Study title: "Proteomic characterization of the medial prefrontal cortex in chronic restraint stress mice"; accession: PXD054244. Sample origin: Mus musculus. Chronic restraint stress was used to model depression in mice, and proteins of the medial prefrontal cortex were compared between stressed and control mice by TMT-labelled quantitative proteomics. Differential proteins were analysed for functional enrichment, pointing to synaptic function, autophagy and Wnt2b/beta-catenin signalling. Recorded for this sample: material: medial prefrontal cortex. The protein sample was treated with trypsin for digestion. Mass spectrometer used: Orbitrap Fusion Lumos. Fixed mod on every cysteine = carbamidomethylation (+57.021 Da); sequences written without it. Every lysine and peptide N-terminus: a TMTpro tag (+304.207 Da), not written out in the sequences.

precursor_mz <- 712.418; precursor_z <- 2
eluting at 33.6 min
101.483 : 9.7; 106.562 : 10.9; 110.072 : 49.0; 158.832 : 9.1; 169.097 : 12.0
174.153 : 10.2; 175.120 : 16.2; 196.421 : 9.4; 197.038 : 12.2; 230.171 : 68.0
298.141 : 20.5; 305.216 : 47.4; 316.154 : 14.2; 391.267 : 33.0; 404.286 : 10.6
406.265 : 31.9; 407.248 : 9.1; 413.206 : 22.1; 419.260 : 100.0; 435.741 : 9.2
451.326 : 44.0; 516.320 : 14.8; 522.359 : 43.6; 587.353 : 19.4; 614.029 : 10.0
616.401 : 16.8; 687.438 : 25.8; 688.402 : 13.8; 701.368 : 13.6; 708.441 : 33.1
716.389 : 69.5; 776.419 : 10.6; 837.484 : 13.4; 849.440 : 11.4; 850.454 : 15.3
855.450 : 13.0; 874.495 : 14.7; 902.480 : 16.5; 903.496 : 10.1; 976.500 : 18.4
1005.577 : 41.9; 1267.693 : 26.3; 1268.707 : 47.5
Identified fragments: {"451.33": "y1", "522.36": "y2", "708.44": "y3", "837.48": "y4", "1005.58": "y6", "419.26": "b1", "516.32": "b2", "587.35": "b3", "716.39": "b4", "902.48": "b5", "391.27": "a1", "688.40": "a4", "169.10": "int PA", "298.14": "int PAE", "305.22": "tag ion"}
Proposed sequence: NPAEWAK (0.99)
Mods: only the fixed ones
Monoisotopic mass: 1422.8116 Da
Bonds covered: 6 of 6
Neutral mass: 1422.821 Da
Order taken from the database: none